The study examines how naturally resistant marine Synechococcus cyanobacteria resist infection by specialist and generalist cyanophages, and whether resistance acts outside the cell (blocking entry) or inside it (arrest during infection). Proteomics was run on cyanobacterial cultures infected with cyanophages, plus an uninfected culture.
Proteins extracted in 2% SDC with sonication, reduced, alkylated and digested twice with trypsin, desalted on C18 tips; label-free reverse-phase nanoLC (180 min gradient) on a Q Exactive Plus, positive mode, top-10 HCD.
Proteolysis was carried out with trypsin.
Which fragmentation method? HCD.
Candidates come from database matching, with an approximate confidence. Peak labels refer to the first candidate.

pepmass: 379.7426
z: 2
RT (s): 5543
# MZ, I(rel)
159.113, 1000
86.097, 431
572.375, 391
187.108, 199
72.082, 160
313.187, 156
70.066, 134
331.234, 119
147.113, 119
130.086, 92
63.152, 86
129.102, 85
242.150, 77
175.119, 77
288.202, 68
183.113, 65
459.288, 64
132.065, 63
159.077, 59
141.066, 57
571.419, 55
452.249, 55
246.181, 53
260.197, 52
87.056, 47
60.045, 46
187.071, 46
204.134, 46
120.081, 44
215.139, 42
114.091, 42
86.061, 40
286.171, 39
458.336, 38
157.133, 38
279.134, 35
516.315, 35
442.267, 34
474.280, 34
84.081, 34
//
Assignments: a2 at 159.113, imm L/I at 86.097, y5 at 572.375, b2 at 187.108, imm V at 72.082, internal LQA at 313.187, y3 at 331.234, y1 at 147.113, y1-NH3 at 130.086, y1-H2O at 129.102, internal LQ at 242.150, y4 at 459.288, y2 at 260.197, a1 at 60.045, y4-NH3 at 442.267, imm K-NH3 at 84.081
Candidate: SVLQAIK
Match probability: 0.50
Not ruled out: SVLQALK (0.50)